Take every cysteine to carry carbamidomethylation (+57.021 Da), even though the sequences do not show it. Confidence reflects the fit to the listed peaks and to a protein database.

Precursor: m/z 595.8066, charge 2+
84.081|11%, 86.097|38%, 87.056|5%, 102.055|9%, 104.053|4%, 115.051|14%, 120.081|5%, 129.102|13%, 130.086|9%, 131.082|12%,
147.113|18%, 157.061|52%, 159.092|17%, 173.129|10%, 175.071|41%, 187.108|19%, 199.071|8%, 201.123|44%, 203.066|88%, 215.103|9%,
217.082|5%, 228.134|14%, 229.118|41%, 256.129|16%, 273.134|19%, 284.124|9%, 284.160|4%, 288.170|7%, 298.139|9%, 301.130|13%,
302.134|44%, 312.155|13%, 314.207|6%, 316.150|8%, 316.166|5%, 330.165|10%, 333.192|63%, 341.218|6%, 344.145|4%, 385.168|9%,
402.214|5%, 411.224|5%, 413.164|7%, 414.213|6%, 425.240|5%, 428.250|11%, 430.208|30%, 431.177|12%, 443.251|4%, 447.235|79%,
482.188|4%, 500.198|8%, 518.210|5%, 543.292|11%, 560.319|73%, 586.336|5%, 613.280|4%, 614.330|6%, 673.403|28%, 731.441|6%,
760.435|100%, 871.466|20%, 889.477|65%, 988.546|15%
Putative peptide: SDVESILNWK
Reliability: 0.99
Other possibilities: none close
Chemical formula: C53H83N13O18 | Theoretical neutral mass: 1189.5979 Da | Precursor error: +0.6 ppm | Matched intensity: 87% | Precursor neutral mass: 1189.599 Da | Order taken from the database: S1-D2
Fragment assignments: [(147.113, "y1+"), (333.192, "y2+"), (447.235, "y3+"), (560.319, "y4+"), (673.403, "y5+"), (760.435, "y6+"), (889.477, "y7+"), (988.546, "y8+"), (203.066, "b2+"), (302.134, "b3+"), (431.177, "b4+"), (518.210, "b5+"), (129.102, "y1-H2O+"), (130.086, "y1-NH3+"), (316.166, "y2-NH3+"), (430.208, "y3-NH3+"), (543.292, "y4-NH3+"), (871.466, "y7-H2O+"), (284.124, "b3-H2O+"), (413.164, "b4-H2O+"), (500.198, "b5-H2O+"), (613.280, "b6-H2O+"), (175.071, "a2+"), (173.129, "int(SI-CO)"), (187.108, "int(DV-CO)"), (199.071, "int(ES-H2O)"), (201.123, "int(SI)"), (215.103, "int(DV)"), (217.082, "int(ES)"), (228.134, "int(LN)"), (229.118, "int(VE)"), (273.134, "int(NW-CO)"), (298.139, "int(VES-H2O)"), (301.130, "int(NW)"), (312.155, "int(ESI-H2O)"), (314.207, "int(SIL)"), (316.150, "int(VES)"), (330.165, "int(ESI)"), (341.218, "int(ILN)"), (344.145, "int(DVE)"), (414.213, "int(LNW)"), (428.250, "int(SILN)"), (443.251, "int(ESIL)"), (84.081, "Imm-K-NH3"), (86.097, "Imm-L/I"), (87.056, "Imm-N"), (102.055, "Imm-E"), (159.092, "Imm-W")]

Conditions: The sample analysed here came from Dicentrarchus labrax. Experimental condition: material: liver; time: 85 days of feeding. Enzyme used for proteolysis: trypsin. Run on Q Exactive.